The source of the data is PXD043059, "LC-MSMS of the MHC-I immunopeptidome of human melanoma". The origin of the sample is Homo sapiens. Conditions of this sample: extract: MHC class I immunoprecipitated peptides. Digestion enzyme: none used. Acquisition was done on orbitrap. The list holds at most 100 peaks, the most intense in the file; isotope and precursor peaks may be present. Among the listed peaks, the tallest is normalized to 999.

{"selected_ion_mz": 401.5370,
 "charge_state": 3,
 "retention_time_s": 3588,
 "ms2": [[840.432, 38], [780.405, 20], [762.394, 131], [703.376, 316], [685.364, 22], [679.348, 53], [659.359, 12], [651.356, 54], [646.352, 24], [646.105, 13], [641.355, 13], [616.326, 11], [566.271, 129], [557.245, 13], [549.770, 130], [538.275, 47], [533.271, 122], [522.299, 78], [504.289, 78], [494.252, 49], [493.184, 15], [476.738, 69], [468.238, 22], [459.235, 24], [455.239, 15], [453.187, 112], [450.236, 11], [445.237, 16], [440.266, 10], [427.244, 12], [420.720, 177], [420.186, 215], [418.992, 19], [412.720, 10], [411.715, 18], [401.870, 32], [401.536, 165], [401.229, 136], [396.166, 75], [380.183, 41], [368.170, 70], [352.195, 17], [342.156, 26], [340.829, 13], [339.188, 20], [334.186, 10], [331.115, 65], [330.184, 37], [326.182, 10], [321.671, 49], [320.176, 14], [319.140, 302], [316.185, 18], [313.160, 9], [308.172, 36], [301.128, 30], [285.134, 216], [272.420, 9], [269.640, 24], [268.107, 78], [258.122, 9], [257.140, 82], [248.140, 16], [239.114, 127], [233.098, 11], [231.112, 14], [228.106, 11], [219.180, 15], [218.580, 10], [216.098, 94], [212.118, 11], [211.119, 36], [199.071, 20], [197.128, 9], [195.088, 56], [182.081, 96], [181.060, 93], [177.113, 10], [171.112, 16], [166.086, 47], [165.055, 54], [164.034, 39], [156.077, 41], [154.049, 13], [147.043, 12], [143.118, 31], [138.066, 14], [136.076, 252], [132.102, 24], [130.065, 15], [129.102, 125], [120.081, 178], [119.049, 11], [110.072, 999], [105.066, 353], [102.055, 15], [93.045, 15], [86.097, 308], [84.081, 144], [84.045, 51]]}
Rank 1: SQFHGLITHY
How sure: 99%
PTMs: none
Molecular formula: C56H79N15O15
Theoretical neutral mass: 1201.5880 Da
Precursor error: +1.0 ppm
Bonds covered: 8 of 9
Organism: Homo sapiens
Neutral mass: 1201.589 Da
Identified fragments: imm. Q-NH3 at 84.045, imm. L/I at 86.097, imm. H at 110.072, imm. F at 120.081, imm. Y at 136.076, GL-CO internal at 143.118, GL internal at 171.112, y1 at 182.081, HG internal at 195.088, b2-NH3 at 199.071, TH-CO internal at 211.119, b2 at 216.098, TH internal at 239.114, FH-CO internal at 257.140, FH internal at 285.134, y2-H2O at 301.128, HGL internal at 308.172, y2 at 319.140, FHG internal at 342.156, y6 2+ at 352.195, p 3+ at 401.536, p 3+ isotope at 401.870, y7-H2O 2+ at 411.715, y3 at 420.186, y7 2+ at 420.720, FHGL internal at 455.239, y8 2+ at 494.252, y4 at 533.271, y9-NH3 2+ at 549.770, b5 at 557.245, y5 at 646.352, y6-H2O at 685.364, y6 at 703.376, y7 at 840.432